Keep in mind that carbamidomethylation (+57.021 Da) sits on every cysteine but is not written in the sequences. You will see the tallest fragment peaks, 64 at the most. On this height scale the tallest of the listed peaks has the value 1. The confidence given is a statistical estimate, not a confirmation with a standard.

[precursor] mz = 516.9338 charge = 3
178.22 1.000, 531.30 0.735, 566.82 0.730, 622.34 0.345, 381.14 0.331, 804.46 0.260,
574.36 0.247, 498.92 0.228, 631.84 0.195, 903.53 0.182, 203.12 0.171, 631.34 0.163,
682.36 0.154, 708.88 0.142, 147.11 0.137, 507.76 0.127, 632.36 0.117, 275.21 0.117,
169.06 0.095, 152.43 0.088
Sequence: EGTEASASK(+114.04)GLEKK (99%)
Elemental formula: C63H109N19O26
Calculated mass: 1547.7791 Da
Precursor error: +0.3 ppm
Intensity explained: 53%
Bonds covered: 7 of 13
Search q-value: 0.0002
From protein: Signal peptide peptidase (HM13, Q8TCT9)
Taxon: Homo sapiens
Observed mass: 1547.780 Da
Order not shown by the fragments: E1-T3, S6-A7, S8-K9, G10-E12
Interpreted peaks: 531.30 y9(2+); 566.82 y10(2+); 622.34 y11-H2O(2+); 574.36 y5; 631.84 y11(2+) iso1; 903.53 y7; 631.34 y11(2+); 147.11 y1; 275.21 y2; 169.06 b2-H2O

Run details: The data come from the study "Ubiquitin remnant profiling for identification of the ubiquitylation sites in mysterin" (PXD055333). The sample analysed here came from Homo sapiens. Digestion protease: trypsin. Spectra were recorded on Orbitrap Fusion Lumos using HCD fragmentation.